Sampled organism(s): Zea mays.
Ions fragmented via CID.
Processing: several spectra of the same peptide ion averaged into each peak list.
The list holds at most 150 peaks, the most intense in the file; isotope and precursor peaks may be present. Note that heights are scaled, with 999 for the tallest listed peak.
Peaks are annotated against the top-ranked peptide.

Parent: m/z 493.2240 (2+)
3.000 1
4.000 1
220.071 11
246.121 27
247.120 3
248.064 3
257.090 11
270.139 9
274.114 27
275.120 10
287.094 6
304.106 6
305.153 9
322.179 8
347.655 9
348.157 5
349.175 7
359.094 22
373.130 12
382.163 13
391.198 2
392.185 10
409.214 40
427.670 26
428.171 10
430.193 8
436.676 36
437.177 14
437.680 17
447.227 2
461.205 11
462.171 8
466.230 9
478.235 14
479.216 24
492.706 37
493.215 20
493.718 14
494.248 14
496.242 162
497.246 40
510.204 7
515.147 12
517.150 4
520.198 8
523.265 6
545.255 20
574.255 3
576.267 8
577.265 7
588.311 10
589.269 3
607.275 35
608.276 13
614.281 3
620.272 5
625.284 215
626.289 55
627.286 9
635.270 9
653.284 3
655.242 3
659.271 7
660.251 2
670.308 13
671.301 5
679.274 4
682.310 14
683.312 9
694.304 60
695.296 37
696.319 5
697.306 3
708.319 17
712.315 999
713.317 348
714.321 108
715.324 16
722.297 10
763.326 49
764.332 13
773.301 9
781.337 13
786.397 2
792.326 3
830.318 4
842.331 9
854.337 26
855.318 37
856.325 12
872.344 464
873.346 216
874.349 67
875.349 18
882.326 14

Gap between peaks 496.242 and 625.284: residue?
The spacing comes out at 129.042. That corresponds to glutamate (E), residue mass 129.043.

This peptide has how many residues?
A total of 8 residues.

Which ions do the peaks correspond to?
322.18 (y(2) +FR), 409.21 (y(3) +S), 496.24 (y(4) +S), 625.28 (y(5) +E), 712.32 (y(6) +S), 872.34 (y(7) +C[Carbamidomethyl]), 436.68 (y(7)^2+), 274.11 (b(2) +LC[Carbamidomethyl]), 305.15 (y(2)-17), 391.20 (y(3)-18), 392.19 (y(3)-17), 478.24 (y(4)-18), 479.22 (y(4)-17), 607.28 (y(5)-18), 694.30 (y(6)-18), 695.30 (y(6)-17), 347.66 (y(6)-18^2+), 854.34 (y(7)-18), 855.32 (y(7)-17), 427.67 (y(7)-18^2+), 246.12 (a(2)), 493.22 (precursor^2+), 220.07 (internal C[Carbamidomethyl]S-28), 248.06 (internal C[Carbamidomethyl]S), 304.11 (internal SES), 247.12 (a(2) isotope), 275.12 (b(2) isotope), 348.16 (y(6)-18^2+ isotope), 428.17 (y(7)-18^2+ isotope), 437.18 (y(7)^2+ isotope), 493.72 (precursor^2+ isotope), 497.25 (y(4) isotope), 608.28 (y(5)-18 isotope), 626.29 (y(5) isotope), 627.29 (y(5) 2nd isotope), 713.32 (y(6) isotope), 714.32 (y(6) 2nd isotope), 715.32 (y(6) 3rd isotope), 856.33 (y(7)-17 isotope), 873.35 (y(7) isotope), 874.35 (y(7) 2nd isotope), 875.35 (y(7) 3rd isotope)

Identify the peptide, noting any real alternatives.
  LC[Carbamidomethyl]SESSFR: confident